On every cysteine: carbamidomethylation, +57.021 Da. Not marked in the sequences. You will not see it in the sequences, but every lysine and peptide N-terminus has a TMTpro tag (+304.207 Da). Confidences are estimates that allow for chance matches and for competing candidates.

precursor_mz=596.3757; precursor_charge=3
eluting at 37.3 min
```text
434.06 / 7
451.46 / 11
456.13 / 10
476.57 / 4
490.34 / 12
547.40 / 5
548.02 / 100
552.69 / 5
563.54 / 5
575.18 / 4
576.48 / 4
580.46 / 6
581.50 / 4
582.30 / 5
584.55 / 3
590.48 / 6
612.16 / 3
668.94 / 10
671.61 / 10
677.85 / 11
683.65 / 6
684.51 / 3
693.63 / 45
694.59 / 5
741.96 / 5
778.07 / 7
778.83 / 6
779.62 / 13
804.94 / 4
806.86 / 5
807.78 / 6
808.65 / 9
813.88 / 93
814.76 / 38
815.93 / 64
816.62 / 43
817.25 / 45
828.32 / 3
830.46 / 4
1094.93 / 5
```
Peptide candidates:
- EKIDLEK - 85%
- KIEDLEK - 10%
Different peptides fit this precursor.
Modifications: only the fixed ones; Molecular formula: C62[13C]21H142N12[15N]6O23; Mass error: +1.7 ppm; Matched intensity: 36%; Bond coverage: 6 of 6; Protein match: Centrosomal protein of 85 kDa (CEP85, Q6P2H3); Protein positions: 408-414; Measured neutral mass: 1786.105 Da; Order taken from the database: none
Matched peaks, assuming the first: 451.46: y1; 580.46: y2; 693.63: y3; 808.65: y4; 677.85: y6++; 434.06: b2++; 490.34: b3++; 1094.93: b4; 548.02: b4++; 668.94: b6++; 563.54: y2-NH3; 694.59: y3 isotope

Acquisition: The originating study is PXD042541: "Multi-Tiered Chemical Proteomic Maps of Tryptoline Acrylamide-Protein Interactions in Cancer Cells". The sample analysed here came from Homo sapiens. Proteolytic enzyme: trypsin. Note that fragmentation was by CID. Low-resolution MS/MS; allow 0.5 m/z on fragment masses.